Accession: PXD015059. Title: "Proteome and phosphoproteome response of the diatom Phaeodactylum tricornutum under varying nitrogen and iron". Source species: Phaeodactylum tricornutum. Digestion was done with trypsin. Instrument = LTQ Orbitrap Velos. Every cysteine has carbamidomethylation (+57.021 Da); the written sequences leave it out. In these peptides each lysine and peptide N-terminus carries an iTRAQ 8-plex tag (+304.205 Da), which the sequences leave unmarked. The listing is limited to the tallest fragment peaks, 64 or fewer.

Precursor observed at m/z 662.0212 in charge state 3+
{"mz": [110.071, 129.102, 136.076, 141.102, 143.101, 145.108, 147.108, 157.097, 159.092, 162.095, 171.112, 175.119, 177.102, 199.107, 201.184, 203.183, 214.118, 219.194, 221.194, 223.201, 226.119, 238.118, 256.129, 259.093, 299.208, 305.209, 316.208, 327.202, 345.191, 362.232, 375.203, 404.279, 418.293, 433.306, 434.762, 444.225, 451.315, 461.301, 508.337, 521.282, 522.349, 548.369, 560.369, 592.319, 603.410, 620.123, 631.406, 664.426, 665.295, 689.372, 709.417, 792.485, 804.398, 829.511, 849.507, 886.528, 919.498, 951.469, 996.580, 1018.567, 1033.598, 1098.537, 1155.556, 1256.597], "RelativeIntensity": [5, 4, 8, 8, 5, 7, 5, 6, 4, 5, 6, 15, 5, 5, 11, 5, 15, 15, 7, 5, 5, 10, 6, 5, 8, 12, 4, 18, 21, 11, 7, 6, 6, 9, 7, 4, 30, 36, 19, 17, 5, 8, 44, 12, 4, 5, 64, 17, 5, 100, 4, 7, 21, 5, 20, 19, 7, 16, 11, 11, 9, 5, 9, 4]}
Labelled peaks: y1 = 175.119; y5 = 521.282; y6 = 592.319; y7 = 689.372; y7^2 = 345.191; y8 = 804.398; y9 = 951.469; y10 = 1098.537; y11 = 1155.556; y12 = 1256.597; b1 = 362.232; b2 = 461.301; b3 = 560.369; b4 = 631.406; b6 = 829.511; b7 = 886.528; b8 = 1033.598; a2 = 433.306; a4 = 603.410; int. VA = 171.112; int. PT = 199.107; int. PAG = 226.119; int. PTG-H2O = 238.118; int. PTG = 256.129; int. PAGFA = 444.225; int. PTGFFD = 665.295
Candidate: GVVAPTGFFDPAGFAAR (firm, 99%)
Theoretical neutral mass: 1983.0521 Da | Cleavages seen: 13 of 16 | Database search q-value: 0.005 | Protein match: Protein fucoxanthin chlorophyll a/c protein (Lhcx2, B7FR60) | Species: Phaeodactylum tricornutum | Residues the ladder does not order: G13-A16